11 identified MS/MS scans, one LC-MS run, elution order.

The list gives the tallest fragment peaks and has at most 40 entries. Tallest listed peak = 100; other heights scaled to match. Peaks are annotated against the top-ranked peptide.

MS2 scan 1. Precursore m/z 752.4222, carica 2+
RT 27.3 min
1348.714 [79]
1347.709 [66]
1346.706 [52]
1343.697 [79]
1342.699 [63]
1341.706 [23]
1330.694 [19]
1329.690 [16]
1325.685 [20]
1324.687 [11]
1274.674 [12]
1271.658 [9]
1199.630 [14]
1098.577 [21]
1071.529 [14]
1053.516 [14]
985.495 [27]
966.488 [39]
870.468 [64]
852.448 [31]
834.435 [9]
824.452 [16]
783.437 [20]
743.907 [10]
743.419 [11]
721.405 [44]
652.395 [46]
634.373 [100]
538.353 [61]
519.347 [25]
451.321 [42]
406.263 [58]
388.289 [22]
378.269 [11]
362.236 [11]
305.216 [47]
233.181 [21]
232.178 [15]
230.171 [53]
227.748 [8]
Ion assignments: [(451.321, "y1 +K[TMTpro]"), (538.353, "y2 +S"), (652.395, "y3 +N"), (783.437, "y4 +M"), (870.468, "y5 +S"), (985.495, "y6 +D"), (1098.577, "y7 +L"), (406.263, "b1 +[TMTpro]-T"), (519.347, "b2 +L"), (634.373, "b3 +D"), (721.405, "b4 +S"), (852.448, "b5 +M"), (966.488, "b6 +N"), (1053.516, "b7 +S"), (834.435, "b5-H2O"), (378.269, "a1"), (824.452, "a5"), (743.419, "precursor-H2O++"), (743.907, "precursor-NH3++"), (305.216, "whole tag")]
Possible sequences:
- [TMTpro]-TLDSMNSK[TMTpro] (prob. 0.99)
Monoisotopic mass: 1502.8260 Da
Bond coverage: 7 of 7
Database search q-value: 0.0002
Protein: Glycogen [starch] synthase, muscle (GYS1, P13807)
Position in protein: 90-97
Order not shown by the fragments: none

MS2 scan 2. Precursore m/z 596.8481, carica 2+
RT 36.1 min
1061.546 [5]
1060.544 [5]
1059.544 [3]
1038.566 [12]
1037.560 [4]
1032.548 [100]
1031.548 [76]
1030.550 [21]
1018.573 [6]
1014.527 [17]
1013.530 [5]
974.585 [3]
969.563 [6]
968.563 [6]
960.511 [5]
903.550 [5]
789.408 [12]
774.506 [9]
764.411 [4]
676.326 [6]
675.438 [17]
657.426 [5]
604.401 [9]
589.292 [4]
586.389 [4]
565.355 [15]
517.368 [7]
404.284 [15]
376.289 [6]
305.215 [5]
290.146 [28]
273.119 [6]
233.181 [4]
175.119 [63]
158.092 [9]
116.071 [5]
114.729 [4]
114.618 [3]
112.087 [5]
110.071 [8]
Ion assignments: [(175.119, "y1 +R"), (290.146, "y2 +D"), (589.292, "y5 +AVE"), (676.326, "y6 +S"), (789.408, "y7 +L"), (404.284, "b1 +[TMTpro]-V"), (517.368, "b2 +L"), (604.401, "b3 +S"), (675.438, "b4 +A"), (774.506, "b5 +V"), (903.550, "b6 +E"), (1018.573, "b7 +D"), (158.092, "y1-NH3"), (273.119, "y2-NH3"), (586.389, "b3-H2O"), (657.426, "b4-H2O"), (376.289, "a1"), (112.087, "imm(R-NH3)"), (305.215, "whole tag")]
Possible sequences:
- [TMTpro]-VLSAVEDR (prob. 0.99)
Monoisotopic mass: 1191.6784 Da
Bond coverage: 7 of 7
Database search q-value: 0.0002
Protein: E3 ubiquitin-protein ligase TRIM47 (TRIM47, Q96LD4)
Position in protein: 231-238
Order not shown by the fragments: none

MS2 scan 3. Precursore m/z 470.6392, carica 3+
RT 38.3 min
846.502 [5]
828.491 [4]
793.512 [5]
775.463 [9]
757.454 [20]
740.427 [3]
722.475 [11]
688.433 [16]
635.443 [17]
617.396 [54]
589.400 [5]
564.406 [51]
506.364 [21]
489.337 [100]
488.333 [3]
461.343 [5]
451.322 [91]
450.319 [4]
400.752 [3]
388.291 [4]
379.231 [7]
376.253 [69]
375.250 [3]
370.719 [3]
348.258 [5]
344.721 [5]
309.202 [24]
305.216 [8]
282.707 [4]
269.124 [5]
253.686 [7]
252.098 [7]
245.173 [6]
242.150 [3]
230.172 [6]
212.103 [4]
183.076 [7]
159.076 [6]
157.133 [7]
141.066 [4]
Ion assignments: [(451.322, "y1 +K[TMTpro]"), (564.406, "y2 +L"), (282.707, "y2++"), (635.443, "y3 +A"), (722.475, "y4 +S"), (793.512, "y5 +A"), (376.253, "b1 +[TMTpro]-A"), (489.337, "b2 +L"), (617.396, "b3 +Q"), (688.433, "b4 +A"), (775.463, "b5 +S"), (846.502, "b6 +A"), (757.454, "b5-H2O"), (828.491, "b6-H2O"), (348.258, "a1"), (461.343, "a2"), (589.400, "a3"), (141.066, "int(AS-H2O)"), (159.076, "int(AS)"), (242.150, "int(LQ)"), (305.216, "whole tag")]
Possible sequences:
- [TMTpro]-ALQASALK[TMTpro] (prob. 0.99)
Monoisotopic mass: 1408.8899 Da
Bond coverage: 7 of 7
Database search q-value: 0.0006
Protein: Fructose-bisphosphate aldolase A (ALDOA, P04075)
Position in protein: 305-312
Order not shown by the fragments: none

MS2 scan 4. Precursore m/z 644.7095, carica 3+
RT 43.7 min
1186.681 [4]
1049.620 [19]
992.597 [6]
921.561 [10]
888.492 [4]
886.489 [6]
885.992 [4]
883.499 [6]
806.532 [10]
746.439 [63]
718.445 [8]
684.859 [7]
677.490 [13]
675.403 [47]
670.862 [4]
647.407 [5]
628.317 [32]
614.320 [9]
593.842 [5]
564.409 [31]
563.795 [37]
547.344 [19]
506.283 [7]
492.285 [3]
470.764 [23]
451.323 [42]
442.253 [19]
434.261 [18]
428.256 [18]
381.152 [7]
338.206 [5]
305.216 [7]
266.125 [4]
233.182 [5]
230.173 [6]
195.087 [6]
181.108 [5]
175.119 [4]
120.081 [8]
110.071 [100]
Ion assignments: [(451.323, "y1 +K[TMTpro]"), (564.409, "y2 +L"), (677.490, "y3 +L"), (806.532, "y4 +E"), (921.561, "y5 +D"), (992.597, "y6 +A"), (1049.620, "y7 +G"), (1186.681, "y8 +H"), (593.842, "y8++"), (434.261, "b1 +[TMTpro]-E"), (547.344, "b2 +L"), (675.403, "b3 +Q"), (746.439, "b4 +A"), (883.499, "b5 +H"), (442.253, "b5++"), (470.764, "b6++ +G"), (506.283, "b7++ +A"), (563.795, "b8++ +D"), (628.317, "b9++ +E"), (684.859, "b10++ +L"), (647.407, "a3"), (718.445, "a4"), (195.087, "int(HG)"), (266.125, "int(AHG)"), (381.152, "int(HGAD)"), (110.071, "imm(H)"), (305.216, "whole tag")]
Possible sequences:
- [TMTpro]-ELQAHGADELLK[TMTpro] (prob. 0.99)
Monoisotopic mass: 1931.0973 Da
Bond coverage: 11 of 11
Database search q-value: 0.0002
Protein: Actin-related protein 2/3 complex subunit 2 (ARPC2, O15144)
Position in protein: 66-77
Order not shown by the fragments: none

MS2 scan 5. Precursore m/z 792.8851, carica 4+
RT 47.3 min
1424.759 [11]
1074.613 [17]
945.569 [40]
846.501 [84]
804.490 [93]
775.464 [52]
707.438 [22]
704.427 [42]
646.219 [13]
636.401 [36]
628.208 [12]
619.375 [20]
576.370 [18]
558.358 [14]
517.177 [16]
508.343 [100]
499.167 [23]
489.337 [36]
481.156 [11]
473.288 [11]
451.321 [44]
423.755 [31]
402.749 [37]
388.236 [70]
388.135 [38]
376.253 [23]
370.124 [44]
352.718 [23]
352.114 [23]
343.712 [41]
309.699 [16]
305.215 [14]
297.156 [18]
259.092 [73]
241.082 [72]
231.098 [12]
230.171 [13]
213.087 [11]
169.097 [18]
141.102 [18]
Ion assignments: [(451.321, "y1 +K[TMTpro]"), (508.343, "y2 +G"), (636.401, "y3 +Q"), (707.438, "y4 +A"), (804.490, "y5 +P"), (402.749, "y5++"), (376.253, "b1 +[TMTpro]-A"), (489.337, "b2 +L"), (576.370, "b3 +S"), (704.427, "b4 +Q"), (775.464, "b5 +A"), (846.501, "b6 +A"), (945.569, "b7 +V"), (1074.613, "b8 +E"), (619.375, "y3-NH3"), (558.358, "b3-H2O"), (141.102, "int(PA-CO)"), (169.097, "int(PA)"), (231.098, "int(EE-CO)"), (241.082, "int(EE-H2O)"), (259.092, "int(EE)"), (297.156, "int(PAQ)"), (370.124, "int(EEE-H2O)"), (388.135, "int(EEE)"), (517.177, "int(EEEE)"), (305.215, "whole tag")]
Possible sequences:
- [TMTpro]-ALSQAAVEEEEEEEEEEEPAQGK[TMTpro] (prob. 0.99)
Monoisotopic mass: 3167.5127 Da
Bond coverage: 13 of 22
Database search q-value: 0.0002
Protein: RRP12-like protein (RRP12, Q5JTH9)
Position in protein: 1047-1069
Order not shown by the fragments: none

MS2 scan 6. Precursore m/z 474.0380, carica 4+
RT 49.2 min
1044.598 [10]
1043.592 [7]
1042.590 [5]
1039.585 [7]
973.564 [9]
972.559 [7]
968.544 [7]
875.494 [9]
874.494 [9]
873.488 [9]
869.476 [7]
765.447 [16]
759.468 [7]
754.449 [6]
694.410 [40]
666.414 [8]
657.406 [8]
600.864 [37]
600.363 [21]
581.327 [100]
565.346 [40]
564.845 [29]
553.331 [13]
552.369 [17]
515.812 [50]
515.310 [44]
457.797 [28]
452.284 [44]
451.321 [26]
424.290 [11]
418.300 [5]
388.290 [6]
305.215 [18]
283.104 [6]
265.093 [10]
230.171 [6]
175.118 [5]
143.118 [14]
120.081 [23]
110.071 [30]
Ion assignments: [(451.321, "y1 +K[TMTpro]"), (457.797, "y5++"), (515.310, "y6++ +D"), (564.845, "y7++ +V"), (600.363, "y8++ +A"), (452.284, "b1 +[TMTpro]-F"), (581.327, "b2 +E"), (694.410, "b3 +L"), (765.447, "b4 +A"), (424.290, "a1"), (553.331, "a2"), (666.414, "a3"), (110.071, "imm(H)"), (120.081, "imm(F)"), (305.215, "whole tag"), (515.812, "y6++ M+1"), (565.346, "y7++ M+1")]
Possible sequences:
- [TMTpro]-FELAVDAVHRK[TMTpro] (prob. 0.99)
Monoisotopic mass: 1892.1129 Da
Bond coverage: 7 of 10
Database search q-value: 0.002
Protein: Ataxin-2-like protein (ATXN2L, Q8WWM7)
Position in protein: 156-166
Order not shown by the fragments: A7-R10

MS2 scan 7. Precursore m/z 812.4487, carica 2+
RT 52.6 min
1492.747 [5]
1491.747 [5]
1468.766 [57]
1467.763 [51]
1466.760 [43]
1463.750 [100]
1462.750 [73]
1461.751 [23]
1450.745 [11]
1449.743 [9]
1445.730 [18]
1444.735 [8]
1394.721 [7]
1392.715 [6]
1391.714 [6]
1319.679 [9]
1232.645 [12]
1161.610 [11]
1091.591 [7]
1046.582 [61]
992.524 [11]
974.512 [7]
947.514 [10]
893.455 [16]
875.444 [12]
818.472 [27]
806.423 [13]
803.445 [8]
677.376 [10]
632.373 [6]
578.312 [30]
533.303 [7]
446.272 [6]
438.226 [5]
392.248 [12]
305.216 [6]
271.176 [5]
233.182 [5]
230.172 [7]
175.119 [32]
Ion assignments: [(175.119, "y1 +R"), (446.272, "y4 +GTL"), (533.303, "y5 +S"), (632.373, "y6 +V"), (818.472, "y8 +SV"), (947.514, "y9 +E"), (1046.582, "y10 +V"), (1161.610, "y11 +D"), (1232.645, "y12 +A"), (392.248, "b1 +[TMTpro]-S"), (578.312, "b3 +AD"), (677.376, "b4 +V"), (806.423, "b5 +E"), (893.455, "b6 +S"), (992.524, "b7 +V"), (1091.591, "b8 +V"), (271.176, "y2-NH3"), (875.444, "b6-H2O"), (974.512, "b7-H2O"), (803.445, "precursor-H2O++"), (305.216, "whole tag")]
Possible sequences:
- [TMTpro]-SADVESVVSGTLR (prob. 0.99)
Monoisotopic mass: 1622.8800 Da
Bond coverage: 10 of 12
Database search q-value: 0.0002
Protein: Delta-1-pyrroline-5-carboxylate dehydrogenase, mitochondrial (ALDH4A1, P30038)
Position in protein: 326-338
Order not shown by the fragments: G10-L12

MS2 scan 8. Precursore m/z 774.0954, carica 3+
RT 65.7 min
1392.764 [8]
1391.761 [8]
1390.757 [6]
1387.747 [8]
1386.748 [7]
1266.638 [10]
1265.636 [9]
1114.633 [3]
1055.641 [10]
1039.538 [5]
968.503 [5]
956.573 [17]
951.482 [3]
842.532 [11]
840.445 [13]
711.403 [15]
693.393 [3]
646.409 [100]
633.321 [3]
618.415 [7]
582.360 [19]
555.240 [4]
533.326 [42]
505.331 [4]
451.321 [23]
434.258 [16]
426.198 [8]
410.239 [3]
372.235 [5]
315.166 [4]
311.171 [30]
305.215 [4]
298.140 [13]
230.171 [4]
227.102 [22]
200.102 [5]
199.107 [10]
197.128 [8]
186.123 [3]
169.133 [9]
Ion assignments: [(451.321, "y1 +K[TMTpro]"), (582.360, "y2 +M"), (711.403, "y3 +E"), (840.445, "y4 +E"), (968.503, "y5 +Q"), (1039.538, "y6 +A"), (1265.636, "y8 +PE"), (633.321, "y8++"), (434.258, "b1 +[TMTpro]-E"), (533.326, "b2 +V"), (646.409, "b3 +I"), (842.532, "b5 +PV"), (956.573, "b6 +N"), (1055.641, "b7 +V"), (693.393, "y3-H2O"), (951.482, "y5-NH3"), (505.331, "a2"), (618.415, "a3"), (169.133, "int(PV-CO)"), (197.128, "int(PV)"), (199.107, "int(PE-CO)"), (200.102, "int(AQ)"), (227.102, "int(PE)"), (298.140, "int(PEA)"), (311.171, "int(PVN)"), (410.239, "int(PVNV)"), (426.198, "int(PEAQ)"), (555.240, "int(PEAQE)"), (305.215, "whole tag"), (1266.638, "y8 M+1")]
Possible sequences:
- [TMTpro]-EVIPVNVPEAQEEMK[TMTpro] (prob. 0.99)
Monoisotopic mass: 2319.2641 Da
Bond coverage: 12 of 14
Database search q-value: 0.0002
Protein: Bifunctional glutamate/proline--tRNA ligase (EPRS1, P07814)
Position in protein: 514-528
Order not shown by the fragments: P4-V5, P8-E9

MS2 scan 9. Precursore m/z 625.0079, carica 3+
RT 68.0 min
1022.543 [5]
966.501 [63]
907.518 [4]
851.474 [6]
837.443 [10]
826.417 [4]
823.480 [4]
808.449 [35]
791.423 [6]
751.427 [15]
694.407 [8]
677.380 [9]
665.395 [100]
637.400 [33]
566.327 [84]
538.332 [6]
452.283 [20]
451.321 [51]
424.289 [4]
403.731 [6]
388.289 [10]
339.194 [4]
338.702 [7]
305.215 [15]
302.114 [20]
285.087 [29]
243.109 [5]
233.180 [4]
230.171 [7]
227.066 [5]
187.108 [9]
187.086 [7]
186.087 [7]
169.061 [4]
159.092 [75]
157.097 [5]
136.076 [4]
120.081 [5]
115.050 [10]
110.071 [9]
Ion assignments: [(451.321, "y1 +K[TMTpro]"), (694.407, "y3 +QD"), (751.427, "y4 +G"), (808.449, "y5 +G"), (907.518, "y6 +V"), (1022.543, "y7 +D"), (452.283, "b1 +[TMTpro]-F"), (566.327, "b2 +N"), (665.395, "b3 +V"), (851.474, "b4 +W"), (966.501, "b5 +D"), (677.380, "y3-NH3"), (338.702, "y3-H2O++"), (339.194, "y3-NH3++"), (791.423, "y5-NH3"), (424.289, "a1"), (538.332, "a2"), (637.400, "a3"), (823.480, "a4"), (115.050, "int(GG)"), (157.097, "int(VG)"), (186.087, "int(GQ)"), (243.109, "int(GGQ)"), (302.114, "int(WD)"), (120.081, "imm(F)"), (159.092, "imm(W)"), (305.215, "whole tag")]
Possible sequences:
- [TMTpro]-FNVWDVGGQDK[TMTpro] (prob. 0.99)
Monoisotopic mass: 1872.0027 Da
Bond coverage: 9 of 10
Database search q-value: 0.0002
Protein: ADP-ribosylation factor 6 (ARF6, P62330)
Position in protein: 59-69
Order not shown by the fragments: Q9-D10

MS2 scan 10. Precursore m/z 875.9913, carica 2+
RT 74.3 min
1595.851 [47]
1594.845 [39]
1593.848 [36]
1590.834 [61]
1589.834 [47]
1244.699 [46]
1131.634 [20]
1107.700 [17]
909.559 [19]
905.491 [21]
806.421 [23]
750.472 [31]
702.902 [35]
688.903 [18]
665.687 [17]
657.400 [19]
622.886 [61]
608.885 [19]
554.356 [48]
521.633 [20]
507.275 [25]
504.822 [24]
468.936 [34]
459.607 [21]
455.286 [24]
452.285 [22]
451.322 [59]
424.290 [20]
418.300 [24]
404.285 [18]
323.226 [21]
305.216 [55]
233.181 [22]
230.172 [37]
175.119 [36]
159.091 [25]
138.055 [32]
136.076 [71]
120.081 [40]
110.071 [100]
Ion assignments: [(175.119, "y1 +R"), (1131.634, "y11"), (1244.699, "y12 +I"), (507.275, "b2 +[TMTpro]-SD"), (806.421, "b5 +IGE"), (905.491, "b6 +V"), (305.216, "whole tag")]
Possible sequences:
- [TMTpro]-SDIGEVILVGGMTR (prob. 0.90)
Monoisotopic mass: 1749.9620 Da
Bond coverage: 5 of 13
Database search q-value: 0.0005
Protein: Stress-70 protein, mitochondrial (HSPA9, P38646)
Position in protein: 378-391
Order not shown by the fragments: S1-D2, G4-E5, I7-T13

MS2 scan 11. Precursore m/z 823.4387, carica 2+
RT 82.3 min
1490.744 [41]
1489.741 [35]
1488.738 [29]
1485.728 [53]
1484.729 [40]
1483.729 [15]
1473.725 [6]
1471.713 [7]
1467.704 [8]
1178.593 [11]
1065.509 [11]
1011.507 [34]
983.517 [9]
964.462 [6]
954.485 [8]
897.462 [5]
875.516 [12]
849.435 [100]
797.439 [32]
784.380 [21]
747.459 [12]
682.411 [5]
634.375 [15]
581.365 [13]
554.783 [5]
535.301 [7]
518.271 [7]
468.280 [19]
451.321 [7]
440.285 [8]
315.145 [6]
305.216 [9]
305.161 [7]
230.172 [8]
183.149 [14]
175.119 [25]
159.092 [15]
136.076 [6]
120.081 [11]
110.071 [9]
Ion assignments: [(175.119, "y1 +R"), (535.301, "y4 +NVF"), (849.435, "y6 +WQ"), (964.462, "y7 +D"), (1065.509, "y8 +T"), (1178.593, "y9 +I"), (468.280, "b1 +[TMTpro]-Y"), (581.365, "b2 +I"), (682.411, "b3 +T"), (797.439, "b4 +D"), (983.517, "b5 +W"), (305.161, "y2-NH3"), (518.271, "y4-NH3"), (440.285, "a1"), (315.145, "int(WQ)"), (120.081, "imm(F)"), (136.076, "imm(Y)"), (159.092, "imm(W)"), (305.216, "whole tag")]
Possible sequences:
- [TMTpro]-YITDWQNVFR (prob. 0.99)
Monoisotopic mass: 1644.8585 Da
Bond coverage: 7 of 9
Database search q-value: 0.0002
Protein: Programmed cell death protein 6 (PDCD6, O75340)
Position in protein: 91-100
Order not shown by the fragments: N7-F9

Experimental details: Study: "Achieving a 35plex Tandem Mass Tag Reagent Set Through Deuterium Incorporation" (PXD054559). organism=Homo sapiens. The proteins underwent trypsin digestion. Fragmentation = HCD.